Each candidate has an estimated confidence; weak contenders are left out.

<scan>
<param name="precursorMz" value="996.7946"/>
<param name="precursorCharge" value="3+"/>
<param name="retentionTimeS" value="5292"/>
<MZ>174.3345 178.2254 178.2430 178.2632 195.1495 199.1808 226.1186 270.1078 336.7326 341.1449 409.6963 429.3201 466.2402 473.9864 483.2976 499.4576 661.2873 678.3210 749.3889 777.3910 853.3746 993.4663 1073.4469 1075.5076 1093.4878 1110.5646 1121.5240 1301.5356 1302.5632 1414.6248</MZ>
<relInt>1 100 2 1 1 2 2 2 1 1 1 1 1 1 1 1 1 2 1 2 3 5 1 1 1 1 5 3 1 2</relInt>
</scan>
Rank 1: RDFSATVTDQPGDALLNNGYGSQDSFGR [very likely]
Formula: C126H190N38O47
Share of listed intensity explained: 18%
Stretches of unproven order: R1-T6, T8-D9, P11-L15, G19-Y20, G21-D24, S25-R28
Fragment assignments: 466.2402 is y4 | 661.2873 is b6-NH3 | 678.3210 is b6 | 749.3889 is a7 | 777.3910 is b7 | 853.3746 is y8 | 993.4663 is b9 | 1073.4469 is y10 | 1121.5240 is b10 | 1301.5356 is y12 | 1414.6248 is y13

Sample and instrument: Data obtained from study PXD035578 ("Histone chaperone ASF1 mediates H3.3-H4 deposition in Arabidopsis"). The biological source of the sample is Arabidopsis thaliana. Experimental condition: strain: Col-0; method: IP-MS, 140 min gradient, Orbitrap. Protease: trypsin. The spectra were recorded with HCD fragmentation.